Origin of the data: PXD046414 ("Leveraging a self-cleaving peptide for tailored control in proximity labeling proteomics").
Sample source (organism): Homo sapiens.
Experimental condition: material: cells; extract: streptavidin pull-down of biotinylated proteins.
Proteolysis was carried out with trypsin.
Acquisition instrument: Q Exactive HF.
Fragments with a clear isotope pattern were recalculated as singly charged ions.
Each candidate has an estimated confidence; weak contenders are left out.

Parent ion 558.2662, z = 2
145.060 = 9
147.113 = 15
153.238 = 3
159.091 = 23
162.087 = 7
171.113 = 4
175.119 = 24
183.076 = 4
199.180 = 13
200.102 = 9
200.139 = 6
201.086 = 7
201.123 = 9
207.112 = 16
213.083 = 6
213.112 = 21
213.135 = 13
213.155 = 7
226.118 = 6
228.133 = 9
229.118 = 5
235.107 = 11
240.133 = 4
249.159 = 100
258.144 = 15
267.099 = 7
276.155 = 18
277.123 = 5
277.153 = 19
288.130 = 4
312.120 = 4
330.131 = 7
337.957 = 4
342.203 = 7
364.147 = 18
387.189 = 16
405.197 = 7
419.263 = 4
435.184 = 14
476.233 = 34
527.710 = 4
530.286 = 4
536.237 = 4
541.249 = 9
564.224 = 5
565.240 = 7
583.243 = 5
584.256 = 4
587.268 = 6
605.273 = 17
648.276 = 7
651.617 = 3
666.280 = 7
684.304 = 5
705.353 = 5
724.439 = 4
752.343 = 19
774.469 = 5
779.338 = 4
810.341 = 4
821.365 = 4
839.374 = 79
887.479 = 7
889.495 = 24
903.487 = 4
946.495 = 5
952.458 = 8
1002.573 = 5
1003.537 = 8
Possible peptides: {"YLSFEAEEK": "99%"}
Chemical formula: C51H74N10O18; Theoretical neutral mass: 1114.5183 Da; Species: Homo sapiens; Neutral mass: 1114.518 Da; Order not fixed by the main ion series: none
Peaks accounted for: y1 (147.113), EA-H2O internal (183.076), EA internal (201.086), LS internal (201.123), SF-CO internal (207.112), SF internal (235.107), a2 (249.159), y2-H2O (258.144), y2 (276.155), b2 (277.153), EAE-H2O internal (312.120), EAE internal (330.131), SFE internal (364.147), y3-H2O (387.189), y3 (405.197), SFEA internal (435.184), y4 (476.233), y5-H2O (587.268), y5 (605.273), y6 (752.343), y7-H2O (821.365), y7 (839.374), y8 (952.458)